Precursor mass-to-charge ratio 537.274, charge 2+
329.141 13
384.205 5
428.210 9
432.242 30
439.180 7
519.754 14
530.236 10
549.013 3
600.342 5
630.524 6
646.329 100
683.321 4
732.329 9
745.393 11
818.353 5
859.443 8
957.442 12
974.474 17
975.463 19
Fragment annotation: y(3) +WAR 432.242, y(5) +VN[Deamidated] 646.329, y(6) +V 745.393, y(7) +N 859.443, y(8) +D 974.474, b(3) +VDN 329.141, b(4) +V 428.210, y(4)-NH3 530.236, y(8)-NH3 957.442
Best hit: VDNVVN[Deamidated]WAR 98%
PTMs: deamidation on N6; Matched intensity: 73%; Cleavages seen: 5 of 8; Protein: NADH:ubiquinone oxidoreductase subunit 10 (CHLRE_12g492300v5, Q6V9B0); Measured neutral mass: 1072.533 Da

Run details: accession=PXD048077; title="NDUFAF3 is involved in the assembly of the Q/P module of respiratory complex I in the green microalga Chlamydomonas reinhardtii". The sample was prepared from Chlamydomonas reinhardtii. Recorded for this sample: material: purified mitochondria; extract: immunoprecipitation eluate. Proteins were subjected to digestion with trypsin. The measurements were made on Q Exactive.